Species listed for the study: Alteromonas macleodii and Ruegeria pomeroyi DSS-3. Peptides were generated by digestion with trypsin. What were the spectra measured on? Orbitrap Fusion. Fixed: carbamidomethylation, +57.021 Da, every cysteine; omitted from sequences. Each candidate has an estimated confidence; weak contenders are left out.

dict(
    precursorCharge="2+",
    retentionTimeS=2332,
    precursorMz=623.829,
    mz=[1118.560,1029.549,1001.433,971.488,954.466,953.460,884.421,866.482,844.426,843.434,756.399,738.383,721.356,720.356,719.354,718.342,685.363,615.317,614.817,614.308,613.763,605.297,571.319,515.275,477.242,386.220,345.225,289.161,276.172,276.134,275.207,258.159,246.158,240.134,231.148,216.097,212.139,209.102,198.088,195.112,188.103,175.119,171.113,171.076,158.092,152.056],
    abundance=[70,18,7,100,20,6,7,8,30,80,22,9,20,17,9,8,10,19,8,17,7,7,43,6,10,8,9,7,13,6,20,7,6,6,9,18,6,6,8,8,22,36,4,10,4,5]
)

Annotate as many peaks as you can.
y1 +R (175.12) | y2 +A (246.16) | y3 +V (345.23) | y5 +PE (571.32) | y6 +N (685.36) | y7 +A (756.40) | y8 +S (843.43) | y9 +Q (971.49) | y10 +F (1118.56) | b2 +KF (276.17) | y1-17 (158.09) | y7-18 (738.38) | y9-17 (954.47) | y9-18(2+) (477.24) | b2-18 (258.16) | b3-18 (386.22) | b8-18 (884.42) | parent-17(2+) (615.32) | internal-VA (171.11) | internal-QS-28 (188.10) | internal-QS-18 (198.09) | internal-QS (216.10) | internal-FQ (276.13)

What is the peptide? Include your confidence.
#1 KFQSANPEVAR: 0.99

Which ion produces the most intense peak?
The signal at m/z 971.488 corresponds to y9, namely the last 9 residues (QSANPEVAR), charge 1+.